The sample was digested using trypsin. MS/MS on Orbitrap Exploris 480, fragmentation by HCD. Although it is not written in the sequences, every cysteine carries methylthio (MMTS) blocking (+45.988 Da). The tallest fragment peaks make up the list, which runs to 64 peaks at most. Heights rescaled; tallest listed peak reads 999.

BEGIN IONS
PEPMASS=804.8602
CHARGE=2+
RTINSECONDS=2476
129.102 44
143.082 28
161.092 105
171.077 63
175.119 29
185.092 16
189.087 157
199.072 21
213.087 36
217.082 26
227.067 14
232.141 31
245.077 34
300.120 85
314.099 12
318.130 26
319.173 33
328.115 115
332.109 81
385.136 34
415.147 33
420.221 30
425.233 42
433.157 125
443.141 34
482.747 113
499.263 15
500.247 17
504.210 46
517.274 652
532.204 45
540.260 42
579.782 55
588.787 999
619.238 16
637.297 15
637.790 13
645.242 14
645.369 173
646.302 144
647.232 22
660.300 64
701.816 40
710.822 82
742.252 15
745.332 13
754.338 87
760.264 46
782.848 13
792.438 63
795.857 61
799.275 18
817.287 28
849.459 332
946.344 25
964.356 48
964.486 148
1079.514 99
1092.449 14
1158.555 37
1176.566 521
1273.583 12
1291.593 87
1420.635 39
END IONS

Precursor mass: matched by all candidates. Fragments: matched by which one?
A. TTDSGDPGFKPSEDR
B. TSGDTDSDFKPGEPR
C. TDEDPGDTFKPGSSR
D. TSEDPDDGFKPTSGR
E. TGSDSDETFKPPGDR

Selected: D, TSEDPDDGFKPTSGR. The number of matched b and y ions is 6 for A, 5 for B, 3 for C, 28 for D and 3 for E.

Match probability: 0.99
Peak identities:
175.119,y1
232.141,y2
319.173,y3
420.221,y4
517.274,y5
645.369,y6
792.438,y7
849.459,y8
425.233,y8++
964.486,y9
482.747,y9++
1079.514,y10
540.260,y10++
1176.566,y11
588.787,y11++
1291.593,y12
646.302,y12++
1420.635,y13
710.822,y13++
754.338,y14++
189.087,b2
318.130,b3
433.157,b4
645.242,b6
760.264,b7
817.287,b8
964.356,b9
1092.449,b10
499.263,y5-H2O
500.247,y5-NH3
1158.555,y11-H2O
579.782,y11-H2O++
1273.583,y12-H2O
637.297,y12-H2O++
637.790,y12-NH3++
701.816,y13-H2O++
745.332,y14-H2O++
171.077,b2-H2O
300.120,b3-H2O
415.147,b4-H2O
742.252,b7-H2O
799.275,b8-H2O
946.344,b9-H2O
161.092,a2
795.857,precursor-H2O++
185.092,DP-CO internal
199.072,SE-H2O internal
213.087,DP internal
217.082,SE internal
227.067,ED-H2O internal
245.077,ED internal
314.099,SED-H2O internal
328.115,DPD internal
332.109,SED internal
385.136,PDDG internal
443.141,DPDD internal
532.204,PDDGF internal
660.300,PDDGFK internal